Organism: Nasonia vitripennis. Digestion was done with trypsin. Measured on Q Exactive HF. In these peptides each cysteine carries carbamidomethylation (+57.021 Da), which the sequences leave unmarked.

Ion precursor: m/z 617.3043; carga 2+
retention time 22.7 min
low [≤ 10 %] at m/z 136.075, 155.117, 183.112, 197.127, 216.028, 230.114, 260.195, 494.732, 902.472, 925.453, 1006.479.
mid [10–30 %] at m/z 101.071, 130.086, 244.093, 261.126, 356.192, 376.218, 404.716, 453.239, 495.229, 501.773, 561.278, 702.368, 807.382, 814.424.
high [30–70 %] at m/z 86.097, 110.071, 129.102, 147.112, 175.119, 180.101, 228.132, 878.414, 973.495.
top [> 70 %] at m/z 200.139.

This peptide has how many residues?
Residue count: 10.

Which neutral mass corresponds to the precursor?
Evaluating 2 × (m/z − 1.00728) gives 1232.594 Da.

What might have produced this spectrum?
{"NLQAM[Oxidation]VNHYK": 0.99}

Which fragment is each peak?
Imm-L/I (86.097); Imm-Q (101.071); Imm-H (110.071); y1-H2O+ (129.102); y1-NH3+ (130.086); Imm-Y (136.075); y1+ (147.112); a2+ (200.139); b2+ (228.132); b3+ (356.192); y8-NH3++ (495.229); y4+ (561.278); y6+ (807.382); y7+ (878.414); y8+ (1006.479)

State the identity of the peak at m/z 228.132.
At m/z 228.132: b2+, corresponding to the first 2 residues (NL), charge 1+.

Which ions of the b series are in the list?
b2 and b3.

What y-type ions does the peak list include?
y1, y4, y6, y7 and y8.

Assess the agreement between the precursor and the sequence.
Taking 617.3059 as the calculated m/z, the error equals -2.5 ppm.